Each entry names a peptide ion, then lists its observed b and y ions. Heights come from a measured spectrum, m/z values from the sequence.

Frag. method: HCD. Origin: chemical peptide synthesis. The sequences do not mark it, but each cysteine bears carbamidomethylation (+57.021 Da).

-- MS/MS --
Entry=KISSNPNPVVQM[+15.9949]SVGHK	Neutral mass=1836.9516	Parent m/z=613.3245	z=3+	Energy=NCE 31
pico 147.113 intens. 290 [y1]
pico 284.172 intens. 120 [y2]
pico 314.177 intens. 120 [b6^2+]
pico 341.193 intens. 290 [y3]
pico 371.198 intens. 519 [b7^2+]
pico 401.697 intens. 90 [y7^2+]
pico 419.725 intens. 450 [b8^2+]
pico 440.262 intens. 110 [y4]
pico 451.232 intens. 260 [y8^2+]
pico 469.259 intens. 210 [b9^2+]
pico 518.793 intens. 70 [b10^2+]
pico 527.294 intens. 410 [y5]
pico 530.293 intens. 120 [b5]
pico 549.292 intens. 280 [y10^2+]
pico 654.840 intens. 190 [y12^2+]
pico 674.329 intens. 609 [y6]
pico 741.389 intens. 430 [b7]
pico 755.378 intens. 80 [y14^2+]
pico 802.388 intens. 699 [y7]
pico 838.442 intens. 130 [b8]
pico 855.436 intens. 80 [y16^2+]
pico 901.456 intens. 999 [y8]
pico 937.510 intens. 639 [b9]
pico 1000.524 intens. 400 [y9]
pico 1036.579 intens. 140 [b10]
pico 1097.577 intens. 639 [y10]

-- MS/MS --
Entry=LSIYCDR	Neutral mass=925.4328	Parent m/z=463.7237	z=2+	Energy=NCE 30
pico 175.119 intens. 170 [y1]
pico 201.123 intens. 250 [b2]
pico 290.146 intens. 30 [y2]
pico 307.124 intens. 30 [y4^2+]
pico 363.666 intens. 50 [y5^2+]
pico 450.177 intens. 300 [y3]
pico 613.240 intens. 999 [y4]
pico 726.324 intens. 679 [y5]
pico 813.356 intens. 769 [y6]

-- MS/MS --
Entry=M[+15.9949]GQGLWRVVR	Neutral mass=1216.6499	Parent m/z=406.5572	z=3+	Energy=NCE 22
pico 205.064 intens. 62 [b2]
pico 265.182 intens. 187 [y4^2+]
pico 358.222 intens. 250 [y5^2+]
pico 373.256 intens. 62 [y3]
pico 414.764 intens. 62 [y6^2+]
pico 443.275 intens. 874 [y7^2+]
pico 507.304 intens. 437 [y8^2+]
pico 535.815 intens. 999 [y9^2+]

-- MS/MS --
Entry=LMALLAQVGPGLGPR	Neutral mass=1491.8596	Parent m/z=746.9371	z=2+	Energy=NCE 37
pico 175.119 intens. 20 [y1]
pico 245.132 intens. 539 [b2]
pico 272.172 intens. 40 [y2]
pico 316.169 intens. 749 [b3]
pico 329.193 intens. 100 [y3]
pico 429.253 intens. 160 [b4]
pico 499.299 intens. 10 [y5]
pico 542.337 intens. 30 [b5]
pico 596.352 intens. 230 [y6]
pico 613.374 intens. 20 [b6]
pico 653.373 intens. 789 [y7]
pico 752.441 intens. 450 [y8]
pico 880.500 intens. 460 [y9]
pico 951.537 intens. 999 [y10]
pico 1064.621 intens. 569 [y11]
pico 1177.705 intens. 130 [y12]
pico 1248.742 intens. 160 [y13]

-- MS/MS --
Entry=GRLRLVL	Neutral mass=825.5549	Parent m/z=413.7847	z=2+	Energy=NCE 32
pico 132.102 intens. 908 [y1]
pico 214.130 intens. 272 [b2]
pico 231.170 intens. 272 [y2]
pico 242.161 intens. 726 [b4^2+]
pico 298.703 intens. 363 [b5^2+]
pico 348.237 intens. 545 [b6^2+]
pico 385.274 intens. 91 [y6^2+]
pico 500.355 intens. 363 [y4]
pico 613.440 intens. 999 [y5]

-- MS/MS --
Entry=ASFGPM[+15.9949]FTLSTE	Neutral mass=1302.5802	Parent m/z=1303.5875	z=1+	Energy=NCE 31
pico 148.060 intens. 77 [y1]
pico 249.108 intens. 90 [y2]
pico 306.145 intens. 77 [b3]
pico 336.140 intens. 141 [y3]
pico 363.166 intens. 333 [b4]
pico 460.219 intens. 90 [b5]
pico 607.254 intens. 781 [b6]
pico 754.323 intens. 692 [b7]
pico 844.376 intens. 307 [y7]
pico 855.371 intens. 615 [b8]
pico 941.428 intens. 999 [y8]
pico 968.455 intens. 410 [b9]
pico 998.450 intens. 410 [y9]
pico 1055.487 intens. 141 [b10]
pico 1145.518 intens. 282 [y10]

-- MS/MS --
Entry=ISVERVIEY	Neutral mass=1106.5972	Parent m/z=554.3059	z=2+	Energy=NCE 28
pico 182.081 intens. 500 [y1]
pico 201.123 intens. 360 [b2]
pico 311.124 intens. 120 [y2]
pico 342.706 intens. 60 [b6^2+]
pico 399.248 intens. 30 [b7^2+]
pico 424.208 intens. 30 [y3]
pico 429.234 intens. 10 [b4]
pico 454.248 intens. 40 [y7^2+]
pico 463.769 intens. 120 [b8^2+]
pico 585.336 intens. 70 [b5]
pico 679.377 intens. 90 [y5]
pico 684.404 intens. 270 [b6]
pico 797.488 intens. 739 [b7]
pico 808.420 intens. 320 [y6]
pico 907.488 intens. 779 [y7]
pico 926.531 intens. 639 [b8]
pico 994.520 intens. 999 [y8]